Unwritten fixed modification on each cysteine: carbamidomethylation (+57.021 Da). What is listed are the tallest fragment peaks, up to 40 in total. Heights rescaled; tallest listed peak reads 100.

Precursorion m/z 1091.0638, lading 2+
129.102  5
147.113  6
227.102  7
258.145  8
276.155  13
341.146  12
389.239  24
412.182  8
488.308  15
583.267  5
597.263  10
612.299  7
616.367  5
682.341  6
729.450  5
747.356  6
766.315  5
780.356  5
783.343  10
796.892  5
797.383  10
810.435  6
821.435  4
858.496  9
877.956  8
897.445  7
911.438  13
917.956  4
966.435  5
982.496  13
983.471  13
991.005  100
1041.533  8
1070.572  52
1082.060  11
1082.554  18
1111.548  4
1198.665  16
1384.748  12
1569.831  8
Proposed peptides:
#1 VTPENAGQWKPDELQVLEK	99%
Mods: none | Explained intensity: 84% | Protein: Mediator of RNA polymerase II transcription subunit 14 (MED14, O60244) | Organism: Homo sapiens | Measured neutral mass: 2180.113 Da
Fragment ions: 129.102 [y1-H2O], 147.113 [y1], 227.102 [PE internal], 258.145 [y2-H2O], 276.155 [y2], 341.146 [PEN internal], 389.239 [y3], 412.182 [PENA internal], 488.308 [y4], 597.263 [PENAGQ internal], 612.299 [b6], 616.367 [y5], 682.341 [PDELQV internal], 729.450 [y6], 780.356 [b8-NH3], 797.383 [b8], 858.496 [y7], 877.956 [y15++], 966.435 [b9-NH3], 982.496 [y17-NH3++], 991.005 [y17++], 1041.533 [y18++], 1070.572 [y9], 1082.060 [precursor-H2O++], 1082.554 [precursor-NH3++], 1111.548 [b10], 1198.665 [y10], 1384.748 [y11], 1569.831 [y13]

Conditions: Species: Homo sapiens. Digestion was done with trypsin. Precursor fragmentation: HCD.